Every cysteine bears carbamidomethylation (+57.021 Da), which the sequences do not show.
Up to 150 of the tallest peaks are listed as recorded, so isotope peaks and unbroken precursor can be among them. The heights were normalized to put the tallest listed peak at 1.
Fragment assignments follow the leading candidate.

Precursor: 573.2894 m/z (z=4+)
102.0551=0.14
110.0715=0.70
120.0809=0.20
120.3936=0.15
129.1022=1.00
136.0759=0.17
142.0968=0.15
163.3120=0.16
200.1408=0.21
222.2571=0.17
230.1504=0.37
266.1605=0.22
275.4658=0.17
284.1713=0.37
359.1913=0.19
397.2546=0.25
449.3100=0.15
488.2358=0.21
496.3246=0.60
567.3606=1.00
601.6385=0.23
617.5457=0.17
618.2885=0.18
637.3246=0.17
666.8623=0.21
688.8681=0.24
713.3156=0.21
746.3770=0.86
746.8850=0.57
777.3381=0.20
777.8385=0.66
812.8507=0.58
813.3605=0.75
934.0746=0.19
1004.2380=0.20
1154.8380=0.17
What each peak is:
- 284.1713: y2 +HK
- 397.2546: y3 +I
- 496.3246: y4 +V
- 567.3606: y5 +A
- 601.6385: y15+++
- 230.1504: b2 +TK
- 359.1913: b3 +E
- 488.2358: b4 +E
- 777.3381: b12++
- 812.8507: b13++ +A
- 129.1022: y1-H2O
- 266.1605: y2-H2O
- 102.0551: Imm-E
- 110.0715: Imm-H
- 120.0809: Imm-F
- 136.0759: Imm-Y
Best candidate: TKEEPDEEFRYEAVAVIHK [very high, 99%]
PTMs: none
Molecular formula: C102H156N26O34
Calculated monoisotopic mass: 2289.1277 Da
Error: +0.3 ppm
Matched intensity: 53%
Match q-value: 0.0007
Stretches of unproven order: T1-K2, P5-E12, H18-K19

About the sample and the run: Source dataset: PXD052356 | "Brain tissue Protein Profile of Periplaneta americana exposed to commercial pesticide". The origin of the sample is Periplaneta americana. Proteome of brain tissue from American cockroaches killed by exposure to a commercial pesticide (Laxman Rekha) was profiled to identify proteins expressed under pesticide stress. A single pooled brain lysate from treated insects was analysed. Conditions of this sample: material: brain tissue; treatment: commercial pesticide (Laxman Rekha). The peptides result from digestion with trypsin. Mass spectrometer Q Exactive, fragmentation HCD.